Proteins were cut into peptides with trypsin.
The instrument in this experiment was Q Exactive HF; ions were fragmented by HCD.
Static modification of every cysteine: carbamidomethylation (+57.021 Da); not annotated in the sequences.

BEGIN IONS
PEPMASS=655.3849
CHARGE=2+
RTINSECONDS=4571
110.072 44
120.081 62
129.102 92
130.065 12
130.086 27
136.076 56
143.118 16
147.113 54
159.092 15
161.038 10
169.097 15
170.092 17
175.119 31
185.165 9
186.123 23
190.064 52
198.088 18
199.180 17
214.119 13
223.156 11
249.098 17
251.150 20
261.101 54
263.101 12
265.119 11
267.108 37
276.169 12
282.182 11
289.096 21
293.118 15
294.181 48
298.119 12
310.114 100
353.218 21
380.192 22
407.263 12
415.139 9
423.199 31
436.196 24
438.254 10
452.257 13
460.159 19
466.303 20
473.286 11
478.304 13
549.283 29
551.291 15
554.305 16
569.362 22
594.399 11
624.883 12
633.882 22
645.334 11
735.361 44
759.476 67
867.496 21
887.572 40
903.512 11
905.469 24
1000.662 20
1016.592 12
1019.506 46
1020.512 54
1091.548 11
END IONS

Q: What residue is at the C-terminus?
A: Lysine, i.e. K.

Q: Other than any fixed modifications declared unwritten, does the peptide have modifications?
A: Yes, the peptide is modified: carbamylation on the N-terminus.

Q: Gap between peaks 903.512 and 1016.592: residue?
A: The separation is 113.080, consistent with leucine or isoleucine (L/I) at residue mass 113.084.

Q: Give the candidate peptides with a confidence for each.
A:
1) (carb)-EHLKPAIALFK: strong

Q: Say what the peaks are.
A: 147.113 y1; 294.181 y2; 407.263 y3; 478.304 y4; 759.476 y7; 887.572 y8; 1000.662 y9; 569.362 y10^2; 310.114 b2; 423.199 b3; 551.291 b4; 903.512 b8; 452.257 b8^2; 1016.592 b9; 129.102 y1-H2O; 130.086 y1-NH3; 276.169 y2-H2O; 282.182 int. PAI; 353.218 int. PAIA; 466.303 int. PAIAL; 110.072 immonium H; 120.081 immonium F

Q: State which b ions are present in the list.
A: b2, b3, b4, b8 and b9.

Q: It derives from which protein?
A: Uncharacterized protein (GEV33_014427, A0A8J6H608), residues 97 to 107; the same sequence is also encoded elsewhere (other genes: 1).

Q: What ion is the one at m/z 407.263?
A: Assignment for m/z 407.263: y3, i.e. the last 3 residues (LFK), charge 1+.

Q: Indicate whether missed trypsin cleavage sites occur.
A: None were missed.